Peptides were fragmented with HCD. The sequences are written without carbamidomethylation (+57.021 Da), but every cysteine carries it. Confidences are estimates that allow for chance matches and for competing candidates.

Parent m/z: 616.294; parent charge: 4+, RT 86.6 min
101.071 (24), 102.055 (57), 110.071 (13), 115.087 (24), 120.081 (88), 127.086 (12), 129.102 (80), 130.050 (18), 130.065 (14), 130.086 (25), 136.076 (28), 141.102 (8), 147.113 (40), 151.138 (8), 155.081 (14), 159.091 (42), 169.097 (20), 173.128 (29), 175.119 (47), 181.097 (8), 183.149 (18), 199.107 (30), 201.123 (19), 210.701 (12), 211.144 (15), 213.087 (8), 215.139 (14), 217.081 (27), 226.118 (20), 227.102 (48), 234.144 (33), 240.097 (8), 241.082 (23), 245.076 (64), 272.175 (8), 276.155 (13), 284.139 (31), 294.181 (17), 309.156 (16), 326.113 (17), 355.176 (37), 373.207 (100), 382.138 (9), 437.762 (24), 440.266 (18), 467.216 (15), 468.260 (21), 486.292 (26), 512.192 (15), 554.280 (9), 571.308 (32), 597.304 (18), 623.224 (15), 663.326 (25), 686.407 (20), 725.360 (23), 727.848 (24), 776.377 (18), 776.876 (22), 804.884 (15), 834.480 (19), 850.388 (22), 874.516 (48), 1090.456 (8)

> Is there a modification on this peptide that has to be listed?
No modification to report.

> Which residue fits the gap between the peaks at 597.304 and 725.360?
For a gap of 128.056, the match is glutamine (Q), with residue mass 128.059.

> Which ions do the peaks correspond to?
147.113 -> y1 | 234.144 -> y2 | 663.326 -> y10 2+ | 727.848 -> y11 2+ | 776.377 -> y12 2+ | 804.884 -> y13 2+ | 169.097 -> b2 | 355.176 -> b3 | 468.260 -> b4 | 597.304 -> b5 | 725.360 -> b6 | 129.102 -> y1-H2O | 130.086 -> y1-NH3 | 141.102 -> a2 | 440.266 -> a4 | 101.071 -> immonium Q | 102.055 -> immonium E | 136.076 -> immonium Y | 159.091 -> immonium W | 776.876 -> y12 2+ iso1

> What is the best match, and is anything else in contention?
APWIEQEGPEYWDRETQISK
Certainty: 0.99
Alternative assignments: none in contention

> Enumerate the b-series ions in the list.
b2, b3, b4, b5 and b6.

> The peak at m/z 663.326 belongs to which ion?
m/z 663.326 is y10 2+: the last 10 residues (YWDRETQISK), charge 2+.

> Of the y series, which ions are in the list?
y1, y2, y10, y11, y12 and y13.